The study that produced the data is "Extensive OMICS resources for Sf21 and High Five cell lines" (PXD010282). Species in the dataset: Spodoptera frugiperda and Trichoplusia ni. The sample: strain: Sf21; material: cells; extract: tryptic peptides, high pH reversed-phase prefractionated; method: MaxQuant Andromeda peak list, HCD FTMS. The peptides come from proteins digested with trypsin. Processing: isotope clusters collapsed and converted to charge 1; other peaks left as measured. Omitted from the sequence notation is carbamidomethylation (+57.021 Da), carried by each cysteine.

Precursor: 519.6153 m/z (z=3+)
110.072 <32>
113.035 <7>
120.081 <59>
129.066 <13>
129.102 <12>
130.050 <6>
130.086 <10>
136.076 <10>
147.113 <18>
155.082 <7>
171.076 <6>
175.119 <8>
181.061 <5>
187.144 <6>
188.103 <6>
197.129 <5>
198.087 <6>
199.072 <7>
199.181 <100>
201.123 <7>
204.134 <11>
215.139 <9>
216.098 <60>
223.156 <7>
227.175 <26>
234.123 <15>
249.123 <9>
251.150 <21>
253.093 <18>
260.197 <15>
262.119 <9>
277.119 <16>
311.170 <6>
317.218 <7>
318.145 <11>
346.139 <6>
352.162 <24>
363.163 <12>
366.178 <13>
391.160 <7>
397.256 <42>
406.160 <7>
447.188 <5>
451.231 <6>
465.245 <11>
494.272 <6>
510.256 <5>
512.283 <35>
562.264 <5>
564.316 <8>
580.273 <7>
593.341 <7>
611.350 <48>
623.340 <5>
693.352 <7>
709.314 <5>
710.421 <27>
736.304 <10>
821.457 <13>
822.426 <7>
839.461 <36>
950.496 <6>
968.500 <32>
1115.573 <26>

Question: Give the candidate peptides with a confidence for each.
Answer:
1. LLTNFEEVVDHLK | 99%

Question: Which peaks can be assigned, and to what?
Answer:
m/z 147.113: y1
m/z 260.197: y2
m/z 397.256: y3
m/z 512.283: y4
m/z 611.350: y5
m/z 710.421: y6
m/z 839.461: y7
m/z 968.500: y8
m/z 1115.573: y9
m/z 227.175: b2
m/z 129.102: y1-H2O
m/z 130.086: y1-NH3
m/z 494.272: y4-H2O
m/z 593.341: y5-H2O
m/z 821.457: y7-H2O
m/z 950.496: y8-H2O
m/z 199.181: a2
m/z 187.144: int. LT-CO
m/z 188.103: int. TN-CO
m/z 197.129: int. LT-H2O
m/z 198.087: int. TN-H2O
m/z 215.139: int. LT
m/z 216.098: int. TN
m/z 223.156: int. HL-CO
m/z 234.123: int. NF-CO
m/z 249.123: int. FE-CO
m/z 251.150: int. HL
m/z 253.093: int. DH
m/z 262.119: int. NF
m/z 277.119: int. FE
m/z 352.162: int. VDH
m/z 363.163: int. TNF
m/z 366.178: int. DHL
m/z 391.160: int. NFE
m/z 406.160: int. FEE
m/z 451.231: int. VVDH
m/z 465.245: int. VDHL
m/z 110.072: H immonium
m/z 120.081: F immonium

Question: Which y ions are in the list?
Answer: y1, y2, y3, y4, y5, y6, y7, y8 and y9.

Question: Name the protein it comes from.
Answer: Metaxin-1 isoform X1 (LOC118274174, A0A9R0DC08, Spodoptera frugiperda), residues 61 to 73.

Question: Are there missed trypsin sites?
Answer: Zero missed sites.

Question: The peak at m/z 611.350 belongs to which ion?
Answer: The peak at m/z 611.350 is assigned to y5, which represents the last 5 residues (VDHLK), charge 1+.